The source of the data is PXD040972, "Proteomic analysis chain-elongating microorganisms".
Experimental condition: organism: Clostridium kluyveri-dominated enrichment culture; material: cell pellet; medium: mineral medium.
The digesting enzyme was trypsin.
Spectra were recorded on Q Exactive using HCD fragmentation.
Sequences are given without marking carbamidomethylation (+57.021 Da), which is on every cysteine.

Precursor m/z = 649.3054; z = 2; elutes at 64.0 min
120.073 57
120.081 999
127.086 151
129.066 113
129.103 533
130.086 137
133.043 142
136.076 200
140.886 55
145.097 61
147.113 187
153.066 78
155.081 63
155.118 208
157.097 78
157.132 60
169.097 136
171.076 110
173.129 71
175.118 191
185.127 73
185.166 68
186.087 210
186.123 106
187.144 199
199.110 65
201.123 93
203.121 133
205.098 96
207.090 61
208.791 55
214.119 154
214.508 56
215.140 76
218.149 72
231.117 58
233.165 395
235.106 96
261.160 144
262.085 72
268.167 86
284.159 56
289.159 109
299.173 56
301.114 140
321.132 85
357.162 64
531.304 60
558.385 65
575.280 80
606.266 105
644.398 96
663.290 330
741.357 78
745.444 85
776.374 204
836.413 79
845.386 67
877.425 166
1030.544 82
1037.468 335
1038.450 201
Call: FICTLGGMENR (confidence 99%)
Calculated mass: 1296.5955 Da | Mass error: +0.6 ppm | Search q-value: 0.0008 | Measured neutral mass: 1296.596 Da
Matched peaks:
120.081,imm F
133.043,imm C(cam)
175.118,y1
233.165,a2
261.160,b2
289.159,y2
606.266,y5
663.290,y6
776.374,y7
877.425,y8
1037.468,y9